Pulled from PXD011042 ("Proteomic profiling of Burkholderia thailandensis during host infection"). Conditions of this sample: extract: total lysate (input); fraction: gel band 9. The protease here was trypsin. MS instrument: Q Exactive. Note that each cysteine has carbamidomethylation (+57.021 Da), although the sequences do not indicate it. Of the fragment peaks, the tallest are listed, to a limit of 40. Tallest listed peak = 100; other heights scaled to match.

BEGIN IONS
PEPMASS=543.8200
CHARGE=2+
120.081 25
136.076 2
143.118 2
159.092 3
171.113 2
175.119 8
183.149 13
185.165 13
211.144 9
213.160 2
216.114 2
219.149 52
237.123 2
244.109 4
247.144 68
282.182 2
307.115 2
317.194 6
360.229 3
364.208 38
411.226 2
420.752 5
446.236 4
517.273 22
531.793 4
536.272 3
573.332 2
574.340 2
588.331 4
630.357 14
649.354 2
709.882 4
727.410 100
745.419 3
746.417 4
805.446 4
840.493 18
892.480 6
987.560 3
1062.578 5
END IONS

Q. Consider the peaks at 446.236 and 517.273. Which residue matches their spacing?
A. Gap 71.037: alanine (A), residue mass 71.037.

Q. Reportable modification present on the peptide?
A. No.

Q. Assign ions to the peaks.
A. y1 = 175.119; y3 = 317.194; y4 = 446.236; y5 = 517.273; y6 = 630.357; y7 = 727.410; y7++ = 364.208; y8 = 840.493; y8++ = 420.752; y9 = 987.560; b2 = 247.144; b3 = 360.229; a2 = 219.149; int(LP-CO) = 183.149; int(LP) = 211.144; int(PLA) = 282.182; int(PLAE) = 411.226; F immonium = 120.081

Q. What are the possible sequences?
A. VFLPLAEAAR
Posterior probability: 0.99

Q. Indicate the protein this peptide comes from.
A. Biopolymer transport protein ExbB (C7S16_2139, A0AAW9CXX5, Burkholderia thailandensis), residues 78 to 87.

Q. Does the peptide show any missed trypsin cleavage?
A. No missed sites.

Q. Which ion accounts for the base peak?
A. The ion observed at m/z 727.410 is y7. It represents the last 7 residues (PLAEAAR), charge 1+.

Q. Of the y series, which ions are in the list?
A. y1, y3, y4, y5, y6, y7, y8 and y9.